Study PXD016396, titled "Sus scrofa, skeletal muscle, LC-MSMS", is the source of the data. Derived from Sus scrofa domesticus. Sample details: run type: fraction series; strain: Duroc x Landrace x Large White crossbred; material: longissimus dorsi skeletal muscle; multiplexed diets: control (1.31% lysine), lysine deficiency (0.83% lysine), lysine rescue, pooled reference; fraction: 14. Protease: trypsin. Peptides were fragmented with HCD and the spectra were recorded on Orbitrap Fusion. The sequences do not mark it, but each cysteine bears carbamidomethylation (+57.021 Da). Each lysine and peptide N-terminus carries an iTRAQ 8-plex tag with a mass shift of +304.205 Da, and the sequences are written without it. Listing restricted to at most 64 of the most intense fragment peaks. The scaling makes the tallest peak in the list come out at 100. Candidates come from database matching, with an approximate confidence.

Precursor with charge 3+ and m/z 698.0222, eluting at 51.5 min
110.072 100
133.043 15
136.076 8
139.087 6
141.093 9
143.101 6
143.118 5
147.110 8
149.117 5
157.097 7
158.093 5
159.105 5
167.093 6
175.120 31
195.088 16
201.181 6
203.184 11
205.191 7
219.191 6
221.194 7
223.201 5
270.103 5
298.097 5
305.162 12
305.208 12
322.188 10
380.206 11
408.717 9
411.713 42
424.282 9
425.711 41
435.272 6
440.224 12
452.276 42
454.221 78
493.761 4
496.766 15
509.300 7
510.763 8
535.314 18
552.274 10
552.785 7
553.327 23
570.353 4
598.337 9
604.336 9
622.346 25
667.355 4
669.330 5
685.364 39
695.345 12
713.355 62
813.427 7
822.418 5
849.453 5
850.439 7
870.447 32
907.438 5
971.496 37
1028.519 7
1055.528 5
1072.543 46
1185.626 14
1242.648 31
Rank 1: FTCHGLTTGQSYIFR, 99%
Elemental formula: C87[13C]7H142N25[15N]O26S | Calculated monoisotopic mass: 2091.0514 Da | Mass error: -3.2 ppm | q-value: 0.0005 | Measured neutral mass: 2091.045 Da | Order taken from the database: none
Matched peaks: y1 +R = 175.120 | y2 +F = 322.188 | y3 +I = 435.272 | y4 +Y = 598.337 | y5 +S = 685.364 | y6 +Q = 813.427 | y7 +G = 870.447 | y8 +T = 971.496 | y9 +T = 1072.543 | y10 +L = 1185.626 | y11 +G = 1242.648 | b1 +F = 452.276 | b2 +T = 553.327 | b3 +C = 713.355 | b4++ +H = 425.711 | b5 +G = 907.438 | b5++ = 454.221 | b6++ +L = 510.763 | y1-NH3 = 158.093 | y2-NH3 = 305.162 | y5-H2O = 667.355 | y9-NH3 = 1055.528 | b2-H2O = 535.314 | b3-H2O = 695.345 | b7-H2O++ = 552.274 | a1 = 424.282 | int(HG-CO) = 167.093 | int(HG) = 195.088 | int(CH-CO) = 270.103 | int(CH) = 298.097 | imm. H = 110.072 | imm. C(cam) = 133.043 | imm. Y = 136.076